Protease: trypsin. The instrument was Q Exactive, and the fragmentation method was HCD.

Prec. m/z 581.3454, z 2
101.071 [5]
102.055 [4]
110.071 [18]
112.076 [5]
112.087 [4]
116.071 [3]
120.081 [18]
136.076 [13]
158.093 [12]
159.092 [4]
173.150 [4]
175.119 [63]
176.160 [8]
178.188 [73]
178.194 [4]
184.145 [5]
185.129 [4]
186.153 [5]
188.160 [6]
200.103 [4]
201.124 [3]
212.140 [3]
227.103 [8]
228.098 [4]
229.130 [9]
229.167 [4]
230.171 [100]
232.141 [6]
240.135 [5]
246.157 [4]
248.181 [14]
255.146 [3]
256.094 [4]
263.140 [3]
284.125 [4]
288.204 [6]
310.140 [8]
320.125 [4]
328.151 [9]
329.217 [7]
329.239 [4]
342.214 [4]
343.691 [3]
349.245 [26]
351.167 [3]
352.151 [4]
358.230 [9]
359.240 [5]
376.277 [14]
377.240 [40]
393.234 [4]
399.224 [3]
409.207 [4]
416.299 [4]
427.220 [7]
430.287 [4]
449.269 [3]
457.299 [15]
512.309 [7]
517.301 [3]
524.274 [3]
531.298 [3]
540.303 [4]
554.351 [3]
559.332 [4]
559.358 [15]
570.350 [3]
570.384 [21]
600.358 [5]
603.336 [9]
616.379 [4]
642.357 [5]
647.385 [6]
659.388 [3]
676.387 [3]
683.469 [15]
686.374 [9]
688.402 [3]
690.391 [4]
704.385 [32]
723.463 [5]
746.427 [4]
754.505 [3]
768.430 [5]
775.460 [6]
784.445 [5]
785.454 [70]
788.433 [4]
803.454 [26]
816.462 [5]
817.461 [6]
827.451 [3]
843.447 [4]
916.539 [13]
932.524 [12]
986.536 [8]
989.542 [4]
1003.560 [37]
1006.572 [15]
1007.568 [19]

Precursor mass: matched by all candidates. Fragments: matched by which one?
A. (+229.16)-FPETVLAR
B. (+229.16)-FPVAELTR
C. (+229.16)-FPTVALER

Chosen: A ((+229.16)-FPETVLAR). Matched b and y ions per candidate: 12 for A, 5 for B and 5 for C.

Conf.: near certain, 99%
Peak assignments: E immonium = 102.055 | R-NH3 immonium = 112.087 | F immonium = 120.081 | y1-NH3 = 158.093 | y1 = 175.119 | y2-NH3 = 229.130 | whole tag = 230.171 | y2 = 246.157 | int(PET-H2O) = 310.140 | int(PET) = 328.151 | y3-NH3 = 342.214 | a1 = 349.245 | y3 = 359.240 | b1 = 377.240 | y7++ = 393.234 | int(PETV) = 427.220 | int(PETVL) = 540.303 | y5 = 559.358 | b3 = 603.336 | a4 = 676.387 | b4-H2O = 686.374 | y6 = 688.402 | b4 = 704.385 | y7-NH3 = 768.430 | a5 = 775.460 | y7 = 785.454 | b5 = 803.454 | b6 = 916.539